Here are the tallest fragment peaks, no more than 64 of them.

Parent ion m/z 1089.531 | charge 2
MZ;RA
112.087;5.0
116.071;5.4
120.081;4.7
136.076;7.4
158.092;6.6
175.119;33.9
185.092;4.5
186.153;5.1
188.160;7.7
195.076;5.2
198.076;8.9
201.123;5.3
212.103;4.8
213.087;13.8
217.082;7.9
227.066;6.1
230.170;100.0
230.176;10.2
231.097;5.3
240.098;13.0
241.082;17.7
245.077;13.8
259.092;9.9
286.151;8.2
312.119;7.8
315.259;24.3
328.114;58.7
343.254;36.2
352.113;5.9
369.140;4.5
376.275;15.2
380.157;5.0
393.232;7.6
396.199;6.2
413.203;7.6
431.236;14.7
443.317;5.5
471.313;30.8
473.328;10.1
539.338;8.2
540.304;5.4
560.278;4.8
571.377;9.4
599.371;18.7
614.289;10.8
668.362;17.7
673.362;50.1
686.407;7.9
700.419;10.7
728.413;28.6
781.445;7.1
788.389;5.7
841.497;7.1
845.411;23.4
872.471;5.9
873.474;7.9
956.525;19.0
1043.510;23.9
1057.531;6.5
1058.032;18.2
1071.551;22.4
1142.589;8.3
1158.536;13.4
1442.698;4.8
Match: [+229.1629]-LQQELDDATM[+15.9949]DLEQQR 99%
Modifications: a TMT 6/10/11-plex tag on the N-terminus and oxidation on M10
Elemental formula: C86[13C]4H149N24[15N]O35S
Calculated monoisotopic mass: 2177.0473 Da
Backbone bonds with an ion: 13 of 15
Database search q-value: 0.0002
From protein: Myosin-14 (MYH14, Q7Z406)
Location: 1442-1457
Species: Homo sapiens
Stretches of unproven order: T9-M10
Fragment assignments: 175.119: y1; 431.236: y3; 560.278: y4; 673.362: y5; 788.389: y6; 343.254: b1; 471.313: b2; 599.371: b3; 728.413: b4; 841.497: b5; 956.525: b6; 1071.551: b7; 1142.589: b8; 158.092: y1-NH3; 286.151: y2-NH3; 1043.510: y9-CH4SO; 1158.536: y10-CH4SO; 315.259: a1; 443.317: a2; 571.377: a3; 700.419: a4; 1057.531: parent-CH4SO++; 112.087: R-NH3 immonium; 230.170: whole tag

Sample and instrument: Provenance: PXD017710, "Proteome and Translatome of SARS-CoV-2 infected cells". Material from Homo sapiens was analysed. The sample was digested using trypsin. Tandem mass spectra were obtained on Q Exactive HF by means of HCD fragmentation.